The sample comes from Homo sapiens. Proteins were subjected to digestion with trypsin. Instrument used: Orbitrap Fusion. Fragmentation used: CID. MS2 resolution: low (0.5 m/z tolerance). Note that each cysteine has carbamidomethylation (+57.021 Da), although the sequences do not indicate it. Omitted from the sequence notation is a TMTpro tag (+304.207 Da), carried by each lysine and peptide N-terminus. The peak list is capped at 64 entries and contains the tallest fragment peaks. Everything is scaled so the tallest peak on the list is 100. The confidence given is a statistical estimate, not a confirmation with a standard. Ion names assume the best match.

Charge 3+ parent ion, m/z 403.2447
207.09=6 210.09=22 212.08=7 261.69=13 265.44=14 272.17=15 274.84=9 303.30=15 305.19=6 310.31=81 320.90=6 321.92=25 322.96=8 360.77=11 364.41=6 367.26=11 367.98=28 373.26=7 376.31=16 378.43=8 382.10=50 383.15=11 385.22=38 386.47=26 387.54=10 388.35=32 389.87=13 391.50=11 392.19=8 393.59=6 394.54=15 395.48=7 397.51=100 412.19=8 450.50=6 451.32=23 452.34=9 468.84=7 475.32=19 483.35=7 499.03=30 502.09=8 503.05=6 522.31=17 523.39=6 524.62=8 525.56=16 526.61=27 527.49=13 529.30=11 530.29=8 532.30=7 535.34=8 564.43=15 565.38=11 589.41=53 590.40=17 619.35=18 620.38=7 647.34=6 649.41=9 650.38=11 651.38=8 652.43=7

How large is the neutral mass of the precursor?
1206.712 Da. Working: subtract the proton mass 1.00728 from the m/z, then multiply by 3.

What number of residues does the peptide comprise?
It contains 8 residues.

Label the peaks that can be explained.
* 272.17 = y2+
* 385.22 = y3+
* 522.31 = y4+
* 261.69 = y4++
* 619.35 = y5+
* 310.31 = y5++
* 376.31 = b1+
* 475.32 = b2+
* 589.41 = b3+
* 412.19 = b5++
* 468.84 = b6++
* 367.26 = y6++ or y3-H2O+
* 397.51 = precursor-H2O+++
* 523.39 = y4+ 13C
* 590.40 = b3+ 13C
* 620.38 = y5+ 13C

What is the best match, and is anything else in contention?
1. AVNPHLPR (confident)

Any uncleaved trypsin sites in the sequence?
None were missed.